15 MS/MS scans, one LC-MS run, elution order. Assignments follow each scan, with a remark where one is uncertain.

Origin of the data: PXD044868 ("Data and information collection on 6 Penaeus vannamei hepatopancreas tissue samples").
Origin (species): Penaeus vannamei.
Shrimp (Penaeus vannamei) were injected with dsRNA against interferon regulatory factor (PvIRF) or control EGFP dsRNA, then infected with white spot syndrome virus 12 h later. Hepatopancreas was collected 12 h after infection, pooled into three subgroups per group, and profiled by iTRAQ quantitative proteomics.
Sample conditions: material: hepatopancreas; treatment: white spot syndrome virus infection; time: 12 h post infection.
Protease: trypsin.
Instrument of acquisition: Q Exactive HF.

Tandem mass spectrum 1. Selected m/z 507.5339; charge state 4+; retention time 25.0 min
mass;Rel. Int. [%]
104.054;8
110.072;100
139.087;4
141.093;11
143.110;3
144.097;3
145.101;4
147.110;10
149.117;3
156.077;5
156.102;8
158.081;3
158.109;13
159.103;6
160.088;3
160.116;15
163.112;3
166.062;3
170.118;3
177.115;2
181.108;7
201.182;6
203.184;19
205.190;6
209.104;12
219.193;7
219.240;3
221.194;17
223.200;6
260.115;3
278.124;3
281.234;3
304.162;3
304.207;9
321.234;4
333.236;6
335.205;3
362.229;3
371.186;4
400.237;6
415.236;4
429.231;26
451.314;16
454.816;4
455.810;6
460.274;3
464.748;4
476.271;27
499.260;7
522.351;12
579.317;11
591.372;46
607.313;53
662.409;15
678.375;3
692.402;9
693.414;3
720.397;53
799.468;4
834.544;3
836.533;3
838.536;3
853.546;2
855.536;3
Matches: {"(+304.21)-HQVLHIDDGGEAK(+304.21)": 0.90}
Marked peaks: [(110.072, "imm(H)"), (335.205, "b3++"), (451.314, "y1"), (460.274, "b5++"), (522.351, "y2"), (720.397, "y11-H2O++")]

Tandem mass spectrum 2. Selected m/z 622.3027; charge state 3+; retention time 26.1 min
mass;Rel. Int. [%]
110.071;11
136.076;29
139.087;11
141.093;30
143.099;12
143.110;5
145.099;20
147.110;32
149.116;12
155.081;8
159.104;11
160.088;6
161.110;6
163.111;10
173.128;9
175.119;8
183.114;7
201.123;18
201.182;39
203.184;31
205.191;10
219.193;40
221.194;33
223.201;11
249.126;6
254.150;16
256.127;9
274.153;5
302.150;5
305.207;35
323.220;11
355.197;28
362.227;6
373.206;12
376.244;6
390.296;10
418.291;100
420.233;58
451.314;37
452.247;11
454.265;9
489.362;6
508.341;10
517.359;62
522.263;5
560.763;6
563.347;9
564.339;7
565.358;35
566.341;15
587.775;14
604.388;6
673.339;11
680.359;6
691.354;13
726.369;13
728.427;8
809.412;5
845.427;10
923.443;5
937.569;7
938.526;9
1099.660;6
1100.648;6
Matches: {"(+304.21)-DPSSPGFM(+15.99)C(+57.02)DK(+304.21)": 0.99}
Marked peaks: [(305.207, "intact tag"), (420.233, "b1"), (451.314, "y1"), (566.341, "y2"), (587.775, "y7++"), (673.339, "b4-H2O"), (691.354, "b4"), (726.369, "y3"), (845.427, "b6")]

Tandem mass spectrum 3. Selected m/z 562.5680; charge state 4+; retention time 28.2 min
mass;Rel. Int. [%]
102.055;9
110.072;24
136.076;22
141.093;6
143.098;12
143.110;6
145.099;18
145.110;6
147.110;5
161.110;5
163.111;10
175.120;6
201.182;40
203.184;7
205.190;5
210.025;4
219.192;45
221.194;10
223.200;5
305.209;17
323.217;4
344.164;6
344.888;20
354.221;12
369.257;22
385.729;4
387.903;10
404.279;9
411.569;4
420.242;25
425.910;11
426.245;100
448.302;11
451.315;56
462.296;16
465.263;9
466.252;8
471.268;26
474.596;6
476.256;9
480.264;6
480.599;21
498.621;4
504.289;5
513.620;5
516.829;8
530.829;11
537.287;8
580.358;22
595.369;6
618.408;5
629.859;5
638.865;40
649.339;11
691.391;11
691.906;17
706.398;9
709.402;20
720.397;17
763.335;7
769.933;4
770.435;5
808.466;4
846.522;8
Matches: {"(+304.21)-K(+304.21)WHTDYVEEK(+304.21)": 0.99}
Marked peaks: [(102.055, "imm(E)"), (110.072, "imm(H)"), (136.076, "imm(Y)"), (305.209, "intact tag"), (354.221, "b3+++"), (369.257, "b1++"), (387.903, "b4+++"), (426.245, "b5+++"), (451.315, "y1"), (462.296, "b2++"), (480.599, "b6+++"), (513.620, "b7+++"), (530.829, "b3++"), (580.358, "y2"), (629.859, "b5-H2O++"), (638.865, "b5++"), (691.391, "y3-H2O"), (709.402, "y3"), (720.397, "b6++"), (769.933, "b7++"), (770.435, "b7++ isotope"), (808.466, "y4")]

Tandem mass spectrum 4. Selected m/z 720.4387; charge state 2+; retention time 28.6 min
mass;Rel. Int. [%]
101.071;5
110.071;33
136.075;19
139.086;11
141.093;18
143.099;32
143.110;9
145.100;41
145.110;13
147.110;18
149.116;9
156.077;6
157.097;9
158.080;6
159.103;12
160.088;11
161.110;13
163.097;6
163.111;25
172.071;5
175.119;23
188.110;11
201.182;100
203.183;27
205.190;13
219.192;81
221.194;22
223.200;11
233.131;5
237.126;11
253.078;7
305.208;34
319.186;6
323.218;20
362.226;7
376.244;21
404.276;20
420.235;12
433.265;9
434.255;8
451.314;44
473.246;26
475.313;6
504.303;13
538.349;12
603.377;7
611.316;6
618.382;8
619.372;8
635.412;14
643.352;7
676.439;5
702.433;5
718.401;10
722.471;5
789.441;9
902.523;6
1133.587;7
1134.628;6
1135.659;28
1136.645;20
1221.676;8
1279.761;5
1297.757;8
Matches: {"(+304.21)-AQVDALSK(+304.21)": 0.90}
Marked peaks: [(101.071, "imm(Q)"), (376.244, "b1"), (451.314, "y1"), (504.303, "b2"), (538.349, "y2"), (603.377, "b3"), (718.401, "b4"), (722.471, "y4"), (789.441, "b5"), (902.523, "b6")]

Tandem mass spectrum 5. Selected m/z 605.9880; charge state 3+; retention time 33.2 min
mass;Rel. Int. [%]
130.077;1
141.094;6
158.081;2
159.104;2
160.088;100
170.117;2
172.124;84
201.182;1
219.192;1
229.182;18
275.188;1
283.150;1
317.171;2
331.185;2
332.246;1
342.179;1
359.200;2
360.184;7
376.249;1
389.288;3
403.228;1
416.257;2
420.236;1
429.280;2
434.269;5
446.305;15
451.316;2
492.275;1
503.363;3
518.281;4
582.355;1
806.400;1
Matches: {"(+304.21)-AWDETQQAMK(+304.21)": 0.90}
Marked peaks: [(376.249, "b1"), (451.316, "y1"), (582.355, "y2"), (806.400, "b4")]

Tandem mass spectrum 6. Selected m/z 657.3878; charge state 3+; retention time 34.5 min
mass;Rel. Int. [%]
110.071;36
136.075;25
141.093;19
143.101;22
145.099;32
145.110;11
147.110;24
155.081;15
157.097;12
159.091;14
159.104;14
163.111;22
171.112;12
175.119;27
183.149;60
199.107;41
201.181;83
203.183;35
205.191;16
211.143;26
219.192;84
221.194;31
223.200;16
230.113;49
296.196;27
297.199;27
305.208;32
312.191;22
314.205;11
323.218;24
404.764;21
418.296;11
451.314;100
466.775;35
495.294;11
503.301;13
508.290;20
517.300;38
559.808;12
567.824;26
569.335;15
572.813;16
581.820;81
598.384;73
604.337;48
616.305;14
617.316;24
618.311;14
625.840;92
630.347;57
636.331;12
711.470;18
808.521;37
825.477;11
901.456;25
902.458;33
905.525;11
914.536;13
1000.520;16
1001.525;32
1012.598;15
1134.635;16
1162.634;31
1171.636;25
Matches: {"(+304.21)-RLQTETEPIFK(+304.21)": 0.99}
Marked peaks: [(404.764, "y4++"), (451.314, "y1"), (466.775, "b5++"), (508.290, "b6-H2O++"), (517.300, "b6++"), (572.813, "b7-H2O++"), (581.820, "b7++"), (598.384, "y2"), (630.347, "b8++"), (711.470, "y3"), (808.521, "y4"), (914.536, "b5-H2O"), (1134.635, "a7"), (1162.634, "b7")]

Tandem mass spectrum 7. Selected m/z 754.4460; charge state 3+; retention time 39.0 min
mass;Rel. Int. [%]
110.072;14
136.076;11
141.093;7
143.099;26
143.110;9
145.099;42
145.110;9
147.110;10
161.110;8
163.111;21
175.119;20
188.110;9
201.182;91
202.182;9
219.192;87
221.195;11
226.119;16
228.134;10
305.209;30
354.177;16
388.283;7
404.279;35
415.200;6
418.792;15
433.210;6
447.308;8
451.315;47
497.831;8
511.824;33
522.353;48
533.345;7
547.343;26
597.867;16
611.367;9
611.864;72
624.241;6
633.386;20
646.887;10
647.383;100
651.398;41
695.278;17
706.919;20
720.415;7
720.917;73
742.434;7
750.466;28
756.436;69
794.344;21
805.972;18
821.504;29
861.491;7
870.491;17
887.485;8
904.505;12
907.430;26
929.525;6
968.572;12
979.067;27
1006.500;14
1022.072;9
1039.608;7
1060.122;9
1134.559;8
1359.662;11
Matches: {"(+304.21)-VK(+304.21)GEAEAFAVEAK(+304.21)": 0.99}
Marked peaks: [(305.209, "intact tag"), (404.279, "b1"), (418.792, "b2++"), (447.308, "b3++"), (451.315, "y1"), (511.824, "b4++"), (522.353, "y2"), (547.343, "b5++"), (611.864, "b6++"), (633.386, "y3-H2O"), (647.383, "b7++"), (651.398, "y3"), (720.917, "b8++"), (750.466, "y4"), (756.436, "b9++"), (805.972, "b10++"), (821.504, "y5"), (861.491, "b11-H2O++"), (870.491, "b11++"), (929.525, "y12++"), (968.572, "y6"), (1039.608, "y7")]

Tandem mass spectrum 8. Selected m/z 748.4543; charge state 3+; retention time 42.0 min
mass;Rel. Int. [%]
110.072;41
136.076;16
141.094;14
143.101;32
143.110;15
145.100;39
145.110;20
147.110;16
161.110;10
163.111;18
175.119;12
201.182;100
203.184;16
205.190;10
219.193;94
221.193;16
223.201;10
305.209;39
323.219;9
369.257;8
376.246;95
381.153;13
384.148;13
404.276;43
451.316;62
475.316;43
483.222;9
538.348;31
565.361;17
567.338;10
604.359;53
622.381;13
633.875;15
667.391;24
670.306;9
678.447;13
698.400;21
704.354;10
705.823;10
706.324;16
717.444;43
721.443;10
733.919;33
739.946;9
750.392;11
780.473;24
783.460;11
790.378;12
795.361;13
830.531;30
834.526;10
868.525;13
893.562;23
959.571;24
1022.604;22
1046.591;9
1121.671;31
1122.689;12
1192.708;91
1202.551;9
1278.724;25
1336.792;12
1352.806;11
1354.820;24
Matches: {"(+304.21)-K(+304.21)LSEAEEAVLNK(+304.21)": 0.90}
Marked peaks: [(369.257, "b1++"), (451.316, "y1"), (565.361, "y2"), (633.875, "b6++"), (678.447, "y3"), (698.400, "b7++"), (733.919, "b8++"), (783.460, "b9++"), (959.571, "y6-H2O")]

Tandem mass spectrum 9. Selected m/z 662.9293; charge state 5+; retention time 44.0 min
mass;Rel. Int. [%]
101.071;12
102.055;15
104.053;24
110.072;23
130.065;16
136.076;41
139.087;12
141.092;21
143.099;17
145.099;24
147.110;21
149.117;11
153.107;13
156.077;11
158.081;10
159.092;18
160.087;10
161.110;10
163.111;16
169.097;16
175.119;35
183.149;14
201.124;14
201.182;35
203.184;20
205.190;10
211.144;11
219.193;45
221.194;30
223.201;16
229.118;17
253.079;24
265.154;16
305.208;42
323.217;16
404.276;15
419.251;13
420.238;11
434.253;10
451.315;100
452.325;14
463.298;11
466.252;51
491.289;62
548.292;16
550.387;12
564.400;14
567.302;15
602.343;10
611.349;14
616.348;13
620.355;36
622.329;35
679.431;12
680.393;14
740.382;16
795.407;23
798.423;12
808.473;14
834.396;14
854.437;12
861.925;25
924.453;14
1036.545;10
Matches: {"(+304.21)-WMPAGETDGK(+304.21)ETNFDVEDLTPGHR": 0.90}
Marked peaks: [(102.055, "imm(E)"), (104.053, "imm(M)"), (110.072, "imm(H)"), (159.092, "imm(W)"), (175.119, "y1"), (463.298, "a1"), (466.252, "y4"), (491.289, "b1"), (567.302, "y5"), (622.329, "b2"), (680.393, "y6"), (795.407, "y7"), (924.453, "y8")]

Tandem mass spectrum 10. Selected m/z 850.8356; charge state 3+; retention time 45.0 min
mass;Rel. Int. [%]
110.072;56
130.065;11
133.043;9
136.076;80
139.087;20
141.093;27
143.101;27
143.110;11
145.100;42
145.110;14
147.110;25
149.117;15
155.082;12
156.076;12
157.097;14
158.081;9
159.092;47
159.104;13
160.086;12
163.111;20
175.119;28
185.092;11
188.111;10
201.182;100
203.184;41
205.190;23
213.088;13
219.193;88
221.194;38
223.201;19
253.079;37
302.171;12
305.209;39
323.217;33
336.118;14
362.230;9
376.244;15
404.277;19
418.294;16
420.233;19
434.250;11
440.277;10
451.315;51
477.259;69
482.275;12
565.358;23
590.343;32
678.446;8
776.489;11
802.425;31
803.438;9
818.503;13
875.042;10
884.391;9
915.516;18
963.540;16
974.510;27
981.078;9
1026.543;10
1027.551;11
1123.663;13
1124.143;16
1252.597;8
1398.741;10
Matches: {"(+304.21)-GDIPDIPK(+304.21)VEAEIGGK(+304.21)": 0.99}
Marked peaks: [(362.230, "b1"), (451.315, "y1"), (477.259, "b2"), (565.358, "y3"), (590.343, "b3"), (678.446, "y4"), (802.425, "b5"), (818.503, "y10++"), (875.042, "y11++"), (915.516, "b6"), (981.078, "y13++")]

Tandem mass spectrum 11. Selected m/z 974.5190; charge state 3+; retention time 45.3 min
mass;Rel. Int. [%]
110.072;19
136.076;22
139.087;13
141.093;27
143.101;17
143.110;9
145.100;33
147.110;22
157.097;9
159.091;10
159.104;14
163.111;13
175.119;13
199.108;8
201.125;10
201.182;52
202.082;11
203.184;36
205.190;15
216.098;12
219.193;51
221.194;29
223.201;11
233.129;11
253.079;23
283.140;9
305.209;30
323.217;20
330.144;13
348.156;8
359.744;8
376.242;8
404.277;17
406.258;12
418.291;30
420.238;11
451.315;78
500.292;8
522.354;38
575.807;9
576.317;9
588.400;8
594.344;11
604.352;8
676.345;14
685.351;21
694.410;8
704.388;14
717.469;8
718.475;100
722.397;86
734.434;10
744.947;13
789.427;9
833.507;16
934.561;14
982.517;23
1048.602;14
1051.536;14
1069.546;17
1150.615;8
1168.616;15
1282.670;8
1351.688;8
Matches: {"(+304.21)-TSTQPYSVNSLYDLNTDPVAK(+304.21)": 0.99}
Marked peaks: [(136.076, "imm(Y)"), (201.125, "internal SL"), (202.082, "internal NS"), (216.098, "internal NT"), (330.144, "internal PYS-H2O"), (348.156, "internal PYS"), (359.744, "y4++"), (406.258, "b1"), (451.315, "y1"), (522.354, "y2"), (594.344, "b3"), (694.410, "a4"), (704.388, "b4-H2O"), (718.475, "y4"), (722.397, "b4"), (833.507, "y5"), (934.561, "y6"), (982.517, "b6"), (1048.602, "y7"), (1051.536, "b7-H2O"), (1069.546, "b7"), (1150.615, "b8-H2O"), (1168.616, "b8"), (1282.670, "b9"), (1351.688, "b10-H2O")]

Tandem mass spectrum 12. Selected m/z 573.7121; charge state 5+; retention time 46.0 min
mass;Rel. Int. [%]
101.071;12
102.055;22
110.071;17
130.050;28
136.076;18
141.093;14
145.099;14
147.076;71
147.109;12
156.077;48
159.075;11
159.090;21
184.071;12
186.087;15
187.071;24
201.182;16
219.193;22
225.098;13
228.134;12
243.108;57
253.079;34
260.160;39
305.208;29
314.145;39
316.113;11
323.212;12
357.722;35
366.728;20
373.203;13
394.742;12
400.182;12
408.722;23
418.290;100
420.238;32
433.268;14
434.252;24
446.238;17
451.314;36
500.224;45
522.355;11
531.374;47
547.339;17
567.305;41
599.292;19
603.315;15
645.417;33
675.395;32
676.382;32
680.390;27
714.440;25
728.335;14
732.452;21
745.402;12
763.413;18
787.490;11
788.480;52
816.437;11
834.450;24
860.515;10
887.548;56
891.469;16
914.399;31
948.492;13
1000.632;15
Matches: {"(+304.21)-DFLVDFGK(+304.21)EPEGPSLAHEIR": 0.45, "another sequence or form": 0.55}
Marked peaks: [(102.055, "imm(E)"), (110.071, "imm(H)"), (420.238, "b1"), (567.305, "b2"), (603.315, "y11++"), (680.390, "b3")]

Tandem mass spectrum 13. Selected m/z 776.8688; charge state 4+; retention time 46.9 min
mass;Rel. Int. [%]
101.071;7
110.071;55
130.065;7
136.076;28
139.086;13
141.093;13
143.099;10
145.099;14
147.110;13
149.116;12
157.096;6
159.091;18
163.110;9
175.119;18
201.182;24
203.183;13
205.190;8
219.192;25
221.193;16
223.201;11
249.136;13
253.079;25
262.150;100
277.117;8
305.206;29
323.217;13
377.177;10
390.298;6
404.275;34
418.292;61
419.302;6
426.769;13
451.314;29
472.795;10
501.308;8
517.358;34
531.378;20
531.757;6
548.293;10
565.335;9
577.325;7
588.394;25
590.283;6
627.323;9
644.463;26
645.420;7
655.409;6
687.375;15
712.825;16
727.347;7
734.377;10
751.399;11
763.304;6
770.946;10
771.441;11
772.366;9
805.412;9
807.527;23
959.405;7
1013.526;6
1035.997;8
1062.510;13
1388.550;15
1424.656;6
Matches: {"(+304.21)-NEWAQEIFETQPQDEDIHTANER": 0.90}
Marked peaks: [(101.071, "imm(Q)"), (110.071, "imm(H)"), (159.091, "imm(W)"), (175.119, "y1"), (548.293, "b2"), (590.283, "y5"), (712.825, "y12++"), (727.347, "y6"), (734.377, "b3"), (772.366, "parent-H2O++++"), (805.412, "b4"), (1062.510, "b6"), (1424.656, "y12")]

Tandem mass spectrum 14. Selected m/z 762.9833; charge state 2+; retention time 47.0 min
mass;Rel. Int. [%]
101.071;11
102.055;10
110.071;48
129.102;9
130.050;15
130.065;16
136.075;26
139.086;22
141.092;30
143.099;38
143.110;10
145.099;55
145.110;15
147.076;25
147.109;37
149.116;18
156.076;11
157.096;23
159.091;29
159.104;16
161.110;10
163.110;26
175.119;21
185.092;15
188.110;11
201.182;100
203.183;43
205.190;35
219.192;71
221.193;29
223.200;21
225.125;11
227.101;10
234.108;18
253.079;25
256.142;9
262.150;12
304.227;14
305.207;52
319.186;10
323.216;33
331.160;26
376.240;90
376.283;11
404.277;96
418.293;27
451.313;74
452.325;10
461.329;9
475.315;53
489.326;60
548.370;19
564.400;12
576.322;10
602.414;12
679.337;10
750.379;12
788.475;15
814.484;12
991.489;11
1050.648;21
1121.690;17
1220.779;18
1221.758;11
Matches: {"(+304.21)-VAPELFLK(+304.21)": 0.95}
Marked peaks: [(102.055, "imm(E)"), (376.283, "a1"), (404.277, "b1"), (451.313, "y1"), (475.315, "b2"), (564.400, "y2"), (814.484, "b5"), (1050.648, "y6"), (1121.690, "y7")]

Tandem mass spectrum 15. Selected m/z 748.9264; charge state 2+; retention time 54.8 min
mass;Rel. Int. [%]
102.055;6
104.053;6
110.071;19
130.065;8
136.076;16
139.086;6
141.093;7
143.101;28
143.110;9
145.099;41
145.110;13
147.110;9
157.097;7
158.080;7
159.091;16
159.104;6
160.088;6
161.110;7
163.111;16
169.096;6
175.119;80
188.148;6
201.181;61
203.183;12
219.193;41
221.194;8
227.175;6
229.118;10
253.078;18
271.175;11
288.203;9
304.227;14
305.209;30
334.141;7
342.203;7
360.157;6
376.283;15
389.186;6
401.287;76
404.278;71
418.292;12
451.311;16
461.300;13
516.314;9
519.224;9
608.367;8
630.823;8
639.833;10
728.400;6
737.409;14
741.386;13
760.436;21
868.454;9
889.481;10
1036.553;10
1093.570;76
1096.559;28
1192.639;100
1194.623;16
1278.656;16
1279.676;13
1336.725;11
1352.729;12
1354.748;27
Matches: {"(+304.21)-VGFEMIDIIR": 0.99}
Marked peaks: [(102.055, "imm(E)"), (104.053, "imm(M)"), (175.119, "y1"), (271.175, "y2-NH3"), (288.203, "y2"), (334.141, "internal GFE"), (342.203, "internal IDI"), (360.157, "internal MID"), (376.283, "a1"), (401.287, "y3"), (404.278, "b1"), (461.300, "b2"), (516.314, "y4"), (608.367, "b3"), (737.409, "b4"), (760.436, "y6"), (868.454, "b5"), (889.481, "y7"), (1036.553, "y8"), (1093.570, "y9"), (1096.559, "b7")]